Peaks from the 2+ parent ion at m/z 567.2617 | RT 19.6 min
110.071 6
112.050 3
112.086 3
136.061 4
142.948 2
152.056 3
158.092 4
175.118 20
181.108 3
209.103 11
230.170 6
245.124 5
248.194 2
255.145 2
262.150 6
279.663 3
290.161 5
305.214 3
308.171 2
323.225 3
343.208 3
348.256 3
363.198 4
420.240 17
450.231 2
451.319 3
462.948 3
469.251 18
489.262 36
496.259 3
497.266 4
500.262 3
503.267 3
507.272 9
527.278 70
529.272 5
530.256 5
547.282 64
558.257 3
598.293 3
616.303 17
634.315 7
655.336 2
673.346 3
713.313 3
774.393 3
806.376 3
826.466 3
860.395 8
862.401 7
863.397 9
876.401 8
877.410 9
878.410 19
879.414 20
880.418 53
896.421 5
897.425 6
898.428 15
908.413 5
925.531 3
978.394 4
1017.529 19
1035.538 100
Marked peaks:
| m/z | ion |
|---|---|
| 175.118 | y1 +R |
| 262.150 | y2 +S |
| 363.198 | y3 +T |
| 450.231 | y4 +S |
| 547.282 | y5 +P |
| 420.240 | b1 +[TMTpro]-D |
| 158.092 | y1-NH3 |
| 245.124 | y2-NH3 |
| 529.272 | y5-H2O |
| 530.256 | y5-NH3 |
| 616.303 | y6-H3PO4 |
| 489.262 | b2-H3PO4 |
| 673.346 | b4-H3PO4 |
| 774.393 | b5-H3PO4 |
| 558.257 | prec-H2O^2 |
| 112.086 | immonium R-NH3 |
| 305.214 | intact tag |
First choice: [TMTpro]-DS[Phospho]PSTSR (99%)
PTMs: a TMTpro tag on the N-terminus and phosphorylation on S2
Calculated monoisotopic mass: 1132.5086 Da
Mass error: +0.2 ppm
Explained intensity: 29%
Backbone bonds with an ion: 6 of 6
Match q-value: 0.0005
From protein: Peripheral plasma membrane protein CASK (Cask, O70589)
Protein's organism: Mus musculus
Precursor neutral mass: 1132.509 Da
Order not fixed by the main ion series: none

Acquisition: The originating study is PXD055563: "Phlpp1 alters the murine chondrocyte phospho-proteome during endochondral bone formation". The analysed material came from Mus musculus. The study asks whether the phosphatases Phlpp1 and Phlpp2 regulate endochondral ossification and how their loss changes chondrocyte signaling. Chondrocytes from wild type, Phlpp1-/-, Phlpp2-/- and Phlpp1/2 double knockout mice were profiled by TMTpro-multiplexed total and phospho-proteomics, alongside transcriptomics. The sample: material: chondrocytes; extract: phosphopeptide enriched (Fe-NTA); fraction: 12. Proteolysis was carried out with trypsin. The peptides were measured on Orbitrap Fusion Lumos.